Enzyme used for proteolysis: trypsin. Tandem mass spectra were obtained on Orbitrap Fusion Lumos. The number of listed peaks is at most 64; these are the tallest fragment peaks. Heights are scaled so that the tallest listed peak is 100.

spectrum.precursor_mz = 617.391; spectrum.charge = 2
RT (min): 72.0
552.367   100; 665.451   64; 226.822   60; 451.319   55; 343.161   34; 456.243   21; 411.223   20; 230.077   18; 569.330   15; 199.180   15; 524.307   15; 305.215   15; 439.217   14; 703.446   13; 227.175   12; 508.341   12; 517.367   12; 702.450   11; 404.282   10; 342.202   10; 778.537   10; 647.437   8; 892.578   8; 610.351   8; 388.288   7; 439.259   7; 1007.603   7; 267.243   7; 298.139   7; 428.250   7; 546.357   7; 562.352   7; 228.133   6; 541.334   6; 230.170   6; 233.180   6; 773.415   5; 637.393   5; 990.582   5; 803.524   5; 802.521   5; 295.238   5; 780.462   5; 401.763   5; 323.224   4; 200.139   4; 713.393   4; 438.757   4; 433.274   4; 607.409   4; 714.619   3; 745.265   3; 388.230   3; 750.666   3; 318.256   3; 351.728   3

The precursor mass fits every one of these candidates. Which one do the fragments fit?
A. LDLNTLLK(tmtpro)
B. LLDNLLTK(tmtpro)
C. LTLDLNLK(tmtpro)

Candidate B, LLDNLLTK(tmtpro). Matched ions (b and y): 5 for A, 10 for B and 1 for C.

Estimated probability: 0.99
Matched peaks:
- y2, 552.367
- y3, 665.451
- y1, 451.319
- internal LDN, 343.161
- b4, 456.243
- internal DN, 230.077
- b5, 569.330
- a2, 199.180
- whole tag, 305.215
- b4-NH3, 439.217
- b2, 227.175
- b3, 342.202
- y4, 778.537
- y3-H2O, 647.437
- y5, 892.578
- y6, 1007.603
- a4, 428.250
- internal NL, 228.133
- a5, 541.334
- y6-NH3, 990.582
- internal NL-CO, 200.139